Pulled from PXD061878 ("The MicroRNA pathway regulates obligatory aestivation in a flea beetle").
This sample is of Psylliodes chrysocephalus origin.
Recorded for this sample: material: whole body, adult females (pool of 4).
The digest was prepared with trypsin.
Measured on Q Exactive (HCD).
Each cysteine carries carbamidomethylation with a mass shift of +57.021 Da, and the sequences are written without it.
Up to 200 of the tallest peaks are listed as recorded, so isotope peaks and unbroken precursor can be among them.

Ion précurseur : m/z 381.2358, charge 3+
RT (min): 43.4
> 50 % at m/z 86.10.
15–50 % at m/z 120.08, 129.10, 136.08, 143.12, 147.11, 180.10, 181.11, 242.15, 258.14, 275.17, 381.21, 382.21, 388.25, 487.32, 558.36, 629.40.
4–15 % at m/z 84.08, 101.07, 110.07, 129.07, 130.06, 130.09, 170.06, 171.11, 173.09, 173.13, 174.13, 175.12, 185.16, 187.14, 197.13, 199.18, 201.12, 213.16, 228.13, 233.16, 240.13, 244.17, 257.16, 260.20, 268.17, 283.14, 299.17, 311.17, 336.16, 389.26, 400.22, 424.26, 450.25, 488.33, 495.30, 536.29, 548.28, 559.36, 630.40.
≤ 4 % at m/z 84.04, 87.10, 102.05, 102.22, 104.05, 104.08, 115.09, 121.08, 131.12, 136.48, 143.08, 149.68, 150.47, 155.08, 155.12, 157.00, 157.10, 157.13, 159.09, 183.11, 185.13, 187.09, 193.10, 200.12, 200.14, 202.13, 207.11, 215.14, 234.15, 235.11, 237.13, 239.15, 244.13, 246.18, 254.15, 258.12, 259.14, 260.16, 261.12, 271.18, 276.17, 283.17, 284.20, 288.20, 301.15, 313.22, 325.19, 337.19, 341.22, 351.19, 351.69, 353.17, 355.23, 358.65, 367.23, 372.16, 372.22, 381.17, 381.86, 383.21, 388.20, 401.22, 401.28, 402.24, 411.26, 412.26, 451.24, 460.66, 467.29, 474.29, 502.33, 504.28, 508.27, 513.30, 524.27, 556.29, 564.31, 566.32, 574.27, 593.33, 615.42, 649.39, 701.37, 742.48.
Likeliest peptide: AGVATLAAVIQK
How sure: very strong
Elemental formula: C51H92N14O15
Calculated monoisotopic mass: 1140.6867 Da
Mass error: -1.0 ppm
Matched intensity: 57%
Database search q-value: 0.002
Source protein: Mitochondrial cytochrome c oxidase subunit VIc/VIIs domain-containing protein (PSYICH_LOCUS12543, A0A9P0D9A0)
Location: 30-41
Taxon: Psylliodes chrysocephalus
Neutral mass: 1140.686 Da
Stretches of unproven order: A1-G2
Matched peaks: 84.04 Q-NH3 immonium | 84.08 K-NH3 immonium | 86.10 L/I immonium | 87.10 L/I immonium isotope | 101.07 a2+ | 115.09 int. AA-CO | 129.07 b2+ | 129.10 y1-H2O+ | 130.09 y1-NH3+ | 143.08 int. AA | 143.12 int. VA-CO | 147.11 y1+ | 155.08 int. AT-H2O | 157.10 int. GV | 157.13 int. LA-CO | 171.11 int. VA | 173.09 int. AT | 185.13 int. LA | 185.16 int. VI-CO | 187.14 int. TL-CO | 197.13 int. TL-H2O | 200.14 a3+ | 213.16 int. VI | 215.14 int. TL | 228.13 b3+ | 242.15 int. IQ | 244.17 y4++ | 257.16 y2-H2O+ | 258.14 y2-NH3+ | 271.18 a4+ | 275.17 y2+ | 276.17 y2+ isotope | 284.20 int. AVI | 299.17 b4+ | 341.22 int. VIQ | 355.23 int. LAAV | 372.22 a5+ | 388.25 y3+ | 389.26 y3+ isotope | 400.22 b5+ | 401.22 b5+ isotope | 412.26 int. AVIQ | 487.32 y4+ | 488.33 y4+ isotope | 495.30 b6-H2O+ | 513.30 b6+ | 558.36 y5+ | 559.36 y5+ isotope | 566.32 b7-H2O+ | 629.40 y6+ | 630.40 y6+ isotope | 742.48 y7+